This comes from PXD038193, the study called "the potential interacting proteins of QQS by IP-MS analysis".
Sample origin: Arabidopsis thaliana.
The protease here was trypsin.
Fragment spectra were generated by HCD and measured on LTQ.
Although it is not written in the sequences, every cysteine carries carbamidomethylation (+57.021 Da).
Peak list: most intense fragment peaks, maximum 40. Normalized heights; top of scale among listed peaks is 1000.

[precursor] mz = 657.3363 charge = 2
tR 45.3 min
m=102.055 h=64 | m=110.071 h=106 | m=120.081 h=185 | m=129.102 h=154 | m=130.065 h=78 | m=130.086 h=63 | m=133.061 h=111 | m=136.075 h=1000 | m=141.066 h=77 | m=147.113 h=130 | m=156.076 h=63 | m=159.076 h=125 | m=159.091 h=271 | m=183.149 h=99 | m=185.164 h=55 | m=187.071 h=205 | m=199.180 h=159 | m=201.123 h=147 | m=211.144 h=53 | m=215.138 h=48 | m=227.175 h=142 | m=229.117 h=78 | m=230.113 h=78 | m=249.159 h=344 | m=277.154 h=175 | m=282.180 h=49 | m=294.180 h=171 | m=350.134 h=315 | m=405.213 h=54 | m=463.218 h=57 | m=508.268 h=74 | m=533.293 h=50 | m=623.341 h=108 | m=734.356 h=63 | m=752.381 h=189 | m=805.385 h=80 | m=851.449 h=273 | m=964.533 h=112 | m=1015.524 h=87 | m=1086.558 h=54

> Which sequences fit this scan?
GEYLVESLEFK (confidence 99%)

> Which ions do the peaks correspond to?
  102.055 imm. E
  120.081 imm. F
  129.102 y1-H2O
  130.086 y1-NH3
  136.075 imm. Y
  147.113 y1
  159.076 a2
  187.071 b2
  201.123 internal SL
  229.117 internal VE
  277.154 y2-NH3
  294.180 y2
  350.134 b3
  405.213 y3-H2O
  463.218 b4
  623.341 y5
  752.381 y6
  851.449 y7
  964.533 y8

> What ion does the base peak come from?
It is imm. Y at m/z 136.075: the immonium ion of tyrosine.

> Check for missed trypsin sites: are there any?
There are none.

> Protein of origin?
Exopolygalacturonase (Q39094), residues 109 to 119; it is shared, with other genes numbering 5.